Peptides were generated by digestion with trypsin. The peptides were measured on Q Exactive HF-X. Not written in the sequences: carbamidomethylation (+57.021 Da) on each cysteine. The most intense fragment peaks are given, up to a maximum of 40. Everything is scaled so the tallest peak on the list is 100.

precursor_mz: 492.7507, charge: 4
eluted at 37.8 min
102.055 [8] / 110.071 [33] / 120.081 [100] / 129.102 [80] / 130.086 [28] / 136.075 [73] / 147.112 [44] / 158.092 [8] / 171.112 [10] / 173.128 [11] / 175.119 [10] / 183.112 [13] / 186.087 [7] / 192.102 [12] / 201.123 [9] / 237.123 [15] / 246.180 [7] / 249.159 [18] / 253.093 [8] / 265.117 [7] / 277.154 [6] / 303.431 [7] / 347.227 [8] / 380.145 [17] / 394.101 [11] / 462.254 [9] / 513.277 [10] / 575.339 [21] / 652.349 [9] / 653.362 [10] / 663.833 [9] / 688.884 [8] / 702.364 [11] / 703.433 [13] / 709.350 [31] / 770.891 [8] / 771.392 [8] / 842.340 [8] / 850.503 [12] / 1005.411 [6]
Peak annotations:
  147.112 y1+ +K
  246.180 y2+ +V
  347.227 y3+ +T
  462.254 y4+ +D
  575.339 y5+ +I
  703.433 y6+ +K
  850.503 y7+ +F
  702.364 y12++
  770.891 y13++ +H
  129.102 y1-H2O+
  130.086 y1-NH3+
  158.092 internal NA-CO
  173.128 internal TV-CO
  183.112 internal TV-H2O
  186.087 internal NA
  201.123 internal TV
  253.093 internal HD
  102.055 immonium E
  110.071 immonium H
  120.081 immonium F
  136.075 immonium Y
  771.392 y13++ M+1
Peptide: LNAEHDGAFYFKIDTVK
Confidence in the match: 0.99
PTMs: none; Monoisotopic mass: 1966.9789 Da; Explained intensity: 72%; Cleavages seen: 9 of 16; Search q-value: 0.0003